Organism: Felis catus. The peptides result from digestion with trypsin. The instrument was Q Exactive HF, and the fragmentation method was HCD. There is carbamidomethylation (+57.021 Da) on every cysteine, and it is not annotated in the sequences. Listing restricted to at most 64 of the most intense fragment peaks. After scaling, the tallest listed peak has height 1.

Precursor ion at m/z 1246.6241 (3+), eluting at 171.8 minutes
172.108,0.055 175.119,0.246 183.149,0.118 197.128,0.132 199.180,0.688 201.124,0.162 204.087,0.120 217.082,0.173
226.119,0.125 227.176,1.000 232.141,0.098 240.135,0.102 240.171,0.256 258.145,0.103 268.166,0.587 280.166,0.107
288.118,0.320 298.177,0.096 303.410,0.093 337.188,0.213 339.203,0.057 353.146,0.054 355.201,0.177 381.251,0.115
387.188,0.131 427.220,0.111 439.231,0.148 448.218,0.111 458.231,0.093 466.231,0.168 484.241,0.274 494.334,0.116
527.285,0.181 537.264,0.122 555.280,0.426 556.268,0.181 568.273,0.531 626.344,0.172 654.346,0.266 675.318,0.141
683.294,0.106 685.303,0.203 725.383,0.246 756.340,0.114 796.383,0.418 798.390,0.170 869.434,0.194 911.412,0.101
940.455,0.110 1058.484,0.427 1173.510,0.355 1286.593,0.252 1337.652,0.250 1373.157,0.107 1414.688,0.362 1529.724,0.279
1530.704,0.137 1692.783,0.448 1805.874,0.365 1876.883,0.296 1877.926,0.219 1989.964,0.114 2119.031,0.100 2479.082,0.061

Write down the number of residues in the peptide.
33 residues long.

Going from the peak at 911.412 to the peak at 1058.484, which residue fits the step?
Observed difference: 147.072. Matching residue: phenylalanine (F). Residue mass: 147.068.

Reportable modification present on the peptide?
No, there is none to report.

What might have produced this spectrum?
ILIPGISEAVAPVTEEELALYDKIDFDLDEYTR
Est. probability: 0.99

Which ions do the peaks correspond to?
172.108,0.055[unassigned] 175.119,0.246[y1] 183.149,0.118[unassigned] 197.128,0.132[PV internal] 199.180,0.688[a2] 201.124,0.162[IS internal] 204.087,0.120[unassigned] 217.082,0.173[SE internal]
226.119,0.125[unassigned] 227.176,1.000[b2] 232.141,0.098[unassigned] 240.135,0.102[GIS-H2O internal] 240.171,0.256[unassigned] 258.145,0.103[GIS internal] 268.166,0.587[IPG internal] 280.166,0.107[PVT-H2O internal]
288.118,0.320[SEA internal] 298.177,0.096[PVT internal] 303.410,0.093[unassigned] 337.188,0.213[unassigned] 339.203,0.057[AVAP internal] 353.146,0.054[unassigned] 355.201,0.177[PGIS internal] 381.251,0.115[LIPG internal]
387.188,0.131[GISE internal] 427.220,0.111[PVTE internal] 439.231,0.148[y3] 448.218,0.111[unassigned] 458.231,0.093[unassigned] 466.231,0.168[unassigned] 484.241,0.274[PGISE internal] 494.334,0.116[b5]
527.285,0.181[unassigned] 537.264,0.122[unassigned] 555.280,0.426[PGISEA internal] 556.268,0.181[unassigned] 568.273,0.531[y4] 626.344,0.172[unassigned] 654.346,0.266[unassigned] 675.318,0.141[unassigned]
683.294,0.106[y5] 685.303,0.203[PVTEEE internal] 725.383,0.246[unassigned] 756.340,0.114[unassigned] 796.383,0.418[y6] 798.390,0.170[unassigned] 869.434,0.194[unassigned] 911.412,0.101[y7]
940.455,0.110[unassigned] 1058.484,0.427[y8] 1173.510,0.355[y9] 1286.593,0.252[y10] 1337.652,0.250[y22++] 1373.157,0.107[y23++] 1414.688,0.362[y11] 1529.724,0.279[y12]
1530.704,0.137[unassigned] 1692.783,0.448[y13] 1805.874,0.365[y14] 1876.883,0.296[y15] 1877.926,0.219[unassigned] 1989.964,0.114[y16] 2119.031,0.100[y17] 2479.082,0.061[unassigned]